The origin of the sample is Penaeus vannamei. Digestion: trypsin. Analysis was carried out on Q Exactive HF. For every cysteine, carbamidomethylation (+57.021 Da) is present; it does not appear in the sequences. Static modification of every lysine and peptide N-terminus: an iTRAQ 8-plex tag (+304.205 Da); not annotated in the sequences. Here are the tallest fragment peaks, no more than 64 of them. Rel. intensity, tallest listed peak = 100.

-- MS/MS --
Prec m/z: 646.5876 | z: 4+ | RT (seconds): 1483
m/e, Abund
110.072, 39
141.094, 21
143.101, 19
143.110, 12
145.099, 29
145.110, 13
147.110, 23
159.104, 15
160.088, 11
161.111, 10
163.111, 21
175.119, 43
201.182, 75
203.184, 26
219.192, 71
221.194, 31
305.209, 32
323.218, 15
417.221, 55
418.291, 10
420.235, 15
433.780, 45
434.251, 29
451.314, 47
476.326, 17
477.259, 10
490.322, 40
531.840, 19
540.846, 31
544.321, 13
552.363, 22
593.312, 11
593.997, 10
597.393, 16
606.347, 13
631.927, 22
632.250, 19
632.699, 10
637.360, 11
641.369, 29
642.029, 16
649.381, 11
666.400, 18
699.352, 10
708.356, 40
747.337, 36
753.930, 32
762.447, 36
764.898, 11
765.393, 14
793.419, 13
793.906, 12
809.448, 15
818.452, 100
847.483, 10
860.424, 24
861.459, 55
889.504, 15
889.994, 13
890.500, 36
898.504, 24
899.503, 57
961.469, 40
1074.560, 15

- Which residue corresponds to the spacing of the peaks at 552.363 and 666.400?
  Gap 114.037: asparagine (N), residue mass 114.043.

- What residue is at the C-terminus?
  That is lysine (K).

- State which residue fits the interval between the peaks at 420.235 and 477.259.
  The two peaks differ by 57.024; this matches glycine (G), residue mass 57.021.

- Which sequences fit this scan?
  DGTVAVSHGGTELGQGM(ox)NTK - 0.99

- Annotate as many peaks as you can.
  451.314 y1
552.363 y2
666.400 y3
420.235 b1
477.259 b2
847.483 b6
593.312 b10^2
708.356 b12^2
764.898 b13^2
793.419 b14^2
649.381 y3-NH3
860.424 y14-NH3^2
699.352 b12-H2O^2
110.072 imm H
305.209 intact tag

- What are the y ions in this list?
  y1, y2 and y3.

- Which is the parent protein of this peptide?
  FAD-binding PCMH-type domain-containing protein (C7M84_017304, A0A3R7PZQ0), residues 1312 to 1331; it is shared, with other genes numbering 1.